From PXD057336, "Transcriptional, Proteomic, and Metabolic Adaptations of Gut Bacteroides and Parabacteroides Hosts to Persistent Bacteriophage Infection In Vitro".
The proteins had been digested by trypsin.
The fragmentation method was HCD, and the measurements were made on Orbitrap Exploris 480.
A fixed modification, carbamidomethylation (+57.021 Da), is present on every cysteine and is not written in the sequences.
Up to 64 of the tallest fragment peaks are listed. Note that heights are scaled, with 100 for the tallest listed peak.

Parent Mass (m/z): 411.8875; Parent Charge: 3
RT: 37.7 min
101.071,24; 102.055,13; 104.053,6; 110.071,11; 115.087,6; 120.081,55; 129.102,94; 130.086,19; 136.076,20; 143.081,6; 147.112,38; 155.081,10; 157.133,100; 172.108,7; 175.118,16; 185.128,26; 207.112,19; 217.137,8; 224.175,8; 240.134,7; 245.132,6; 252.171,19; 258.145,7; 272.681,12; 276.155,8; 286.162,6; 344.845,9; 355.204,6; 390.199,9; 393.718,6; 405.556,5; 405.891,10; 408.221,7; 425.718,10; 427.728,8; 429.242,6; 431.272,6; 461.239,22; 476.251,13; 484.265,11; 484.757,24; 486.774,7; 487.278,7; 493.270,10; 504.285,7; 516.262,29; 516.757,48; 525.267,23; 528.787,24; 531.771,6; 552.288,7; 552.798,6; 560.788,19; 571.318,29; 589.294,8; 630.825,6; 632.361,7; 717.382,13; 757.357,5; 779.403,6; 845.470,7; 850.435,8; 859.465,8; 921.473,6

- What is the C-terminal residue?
  Lysine, K.

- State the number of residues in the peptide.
  It contains 11 residues.

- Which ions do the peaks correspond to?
  * 147.112 = y1 +K
* 276.155 = y2 +E
* 632.361 = y5 +DKI
* 779.403 = y6 +M(ox)
* 390.199 = y6 2+
* 850.435 = y7 +A
* 425.718 = y7 2+
* 921.473 = y8 +A
* 461.239 = y8 2+
* 525.267 = y9 2+ +Q
* 185.128 = b2 +AL
* 129.102 = y1-H2O
* 130.086 = y1-NH3
* 258.145 = y2-H2O
* 393.718 = y7-CH4SO 2+
* 429.242 = y8-CH4SO 2+
* 493.270 = y9-CH4SO 2+
* 516.262 = y9-H2O 2+
* 516.757 = y9-NH3 2+
* 157.133 = a2
* 101.071 = Imm-Q
* 102.055 = Imm-E
* 104.053 = Imm-M

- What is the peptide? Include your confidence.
    ALQAAM(ox)DKIEK	99%